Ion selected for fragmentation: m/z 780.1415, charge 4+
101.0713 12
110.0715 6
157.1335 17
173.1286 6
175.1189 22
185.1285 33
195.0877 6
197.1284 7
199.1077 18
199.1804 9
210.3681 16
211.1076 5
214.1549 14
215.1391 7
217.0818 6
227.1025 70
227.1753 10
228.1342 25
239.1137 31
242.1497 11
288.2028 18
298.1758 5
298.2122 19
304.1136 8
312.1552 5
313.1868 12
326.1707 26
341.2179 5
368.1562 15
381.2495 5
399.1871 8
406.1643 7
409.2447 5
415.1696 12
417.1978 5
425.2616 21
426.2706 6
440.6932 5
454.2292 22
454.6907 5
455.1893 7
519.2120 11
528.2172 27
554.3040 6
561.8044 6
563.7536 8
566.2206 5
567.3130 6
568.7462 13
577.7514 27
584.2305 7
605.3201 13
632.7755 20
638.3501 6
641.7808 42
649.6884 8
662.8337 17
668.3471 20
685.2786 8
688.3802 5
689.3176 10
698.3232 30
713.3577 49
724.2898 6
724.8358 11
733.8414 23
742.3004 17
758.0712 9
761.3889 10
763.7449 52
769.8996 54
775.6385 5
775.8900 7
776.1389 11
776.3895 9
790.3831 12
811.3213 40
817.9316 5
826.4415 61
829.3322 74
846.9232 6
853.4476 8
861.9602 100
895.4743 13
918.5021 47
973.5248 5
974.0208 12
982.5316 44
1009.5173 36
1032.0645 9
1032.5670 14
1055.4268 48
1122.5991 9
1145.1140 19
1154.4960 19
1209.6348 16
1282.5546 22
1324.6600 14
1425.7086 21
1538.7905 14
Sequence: unidentified
Observed mass: 3116.537 Da

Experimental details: This one is from Bacillus subtilis subsp. subtilis str. 168. Experimental condition: strain: 168; material: cell debris (insoluble fraction); treatment: in-cell crosslinking with DSSO; fraction: SCX 10. Digest: trypsin. MS instrument: Q Exactive HF.